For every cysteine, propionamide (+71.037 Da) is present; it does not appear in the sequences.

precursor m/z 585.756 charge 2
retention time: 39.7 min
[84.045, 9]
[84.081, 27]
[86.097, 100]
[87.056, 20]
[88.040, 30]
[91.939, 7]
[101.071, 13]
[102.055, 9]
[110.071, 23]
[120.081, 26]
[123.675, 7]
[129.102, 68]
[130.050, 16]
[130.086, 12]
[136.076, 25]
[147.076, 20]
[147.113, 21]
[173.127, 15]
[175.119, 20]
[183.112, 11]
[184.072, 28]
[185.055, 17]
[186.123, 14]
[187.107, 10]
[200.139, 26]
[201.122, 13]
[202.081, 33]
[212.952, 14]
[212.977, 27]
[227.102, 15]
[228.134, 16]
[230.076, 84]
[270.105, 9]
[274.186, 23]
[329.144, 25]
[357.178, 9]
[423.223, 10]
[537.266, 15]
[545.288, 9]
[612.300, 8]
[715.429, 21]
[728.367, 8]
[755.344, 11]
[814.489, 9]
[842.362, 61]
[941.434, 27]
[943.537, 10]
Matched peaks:
mz,ion
147.113,y(1) +K
423.223,y(3) +FE
537.266,y(4) +N
755.344,y(5) +W[Dioxidation]
842.362,y(6) +S
941.434,y(7) +V
230.076,b(2) +ND
329.144,b(3) +V
129.102,y(1)-H2O
130.086,y(1)-NH3
87.056,a(1)
202.081,a(2)
84.045,Imm-E-H2O
84.081,Imm-K-NH3
88.040,Imm-D
102.055,Imm-E
120.081,Imm-F
Peptide call: NDVSW[Dioxidation]NFEK
Probability: 90%
Modified residues: dioxidation on W5 | Chemical formula: C51H71N13O19 | Bonds covered: 6 of 8 | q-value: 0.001 | Precursor neutral mass: 1169.497 Da | Stretches of unproven order: N1-D2, F7-E8

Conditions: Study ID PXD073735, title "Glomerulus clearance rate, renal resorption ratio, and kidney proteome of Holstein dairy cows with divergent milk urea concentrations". Sample organism: Bos taurus. Conditions of this sample: strain: German Holstein; material: kidney cortex and medulla; medium: total mixed ration, 15% crude protein. Cleavage enzyme: trypsin. The instrument used was Q Exactive HF.